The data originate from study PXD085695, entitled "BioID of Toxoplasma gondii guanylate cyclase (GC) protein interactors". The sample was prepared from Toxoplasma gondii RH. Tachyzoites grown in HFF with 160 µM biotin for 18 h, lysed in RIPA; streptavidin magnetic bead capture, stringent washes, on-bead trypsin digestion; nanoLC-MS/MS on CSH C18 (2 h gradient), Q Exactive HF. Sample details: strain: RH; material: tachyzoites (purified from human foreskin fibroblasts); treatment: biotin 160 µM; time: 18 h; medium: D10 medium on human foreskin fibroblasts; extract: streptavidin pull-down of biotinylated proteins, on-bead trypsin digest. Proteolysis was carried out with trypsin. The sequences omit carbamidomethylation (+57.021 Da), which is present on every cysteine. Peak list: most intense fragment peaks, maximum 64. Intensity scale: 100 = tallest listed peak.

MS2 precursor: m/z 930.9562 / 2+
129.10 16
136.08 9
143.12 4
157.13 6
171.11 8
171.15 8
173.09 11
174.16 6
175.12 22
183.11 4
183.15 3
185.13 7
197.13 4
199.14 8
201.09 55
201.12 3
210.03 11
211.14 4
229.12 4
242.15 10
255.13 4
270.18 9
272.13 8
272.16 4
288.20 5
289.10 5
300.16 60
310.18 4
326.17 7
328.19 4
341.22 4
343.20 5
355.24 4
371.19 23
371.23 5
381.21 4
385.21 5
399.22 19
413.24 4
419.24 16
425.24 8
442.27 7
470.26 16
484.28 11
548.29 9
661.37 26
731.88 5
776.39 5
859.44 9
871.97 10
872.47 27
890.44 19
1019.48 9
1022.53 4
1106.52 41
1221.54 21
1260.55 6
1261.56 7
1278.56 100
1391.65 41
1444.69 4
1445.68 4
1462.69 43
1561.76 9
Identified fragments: 175.12 y1+ | 288.20 y2+ | 419.24 y3+ | 548.29 y4+ | 661.37 y5+ | 776.39 y6+ | 890.44 y7+ | 1019.48 y8+ | 1106.52 y9+ | 1221.54 y10+ | 1278.56 y11+ | 1391.65 y12+ | 1462.69 y13+ | 1561.76 y14+ | 201.09 b2+ | 300.16 b3+ | 399.22 b4+ | 470.26 b5+ | 1260.55 y11-H2O+ | 381.21 b4-H2O+ | 173.09 a2+ | 272.16 a3+ | 371.23 a4+ | 143.12 int VA-CO | 157.13 int AL-CO | 171.11 int VA | 171.15 int VV-CO | 185.13 int AL | 199.14 int VV | 201.12 int EV-CO | 229.12 int EV | 242.15 int ALG | 270.18 int VVA | 310.18 int EVV-H2O | 328.19 int EVV | 341.22 int VALG | 1261.56 y11-H2O+ isotope
Proposed sequence: AEVVALGDSENDLEMLR - confident
Formula: C77H129N21O30S
Theoretical neutral mass: 1859.8935 Da
Explained intensity: 75%
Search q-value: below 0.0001
From protein: Cof family hydrolase subfamily protein (BN1205_103640, A0A125YMN2)
Location: 304-320
Organism: Toxoplasma gondii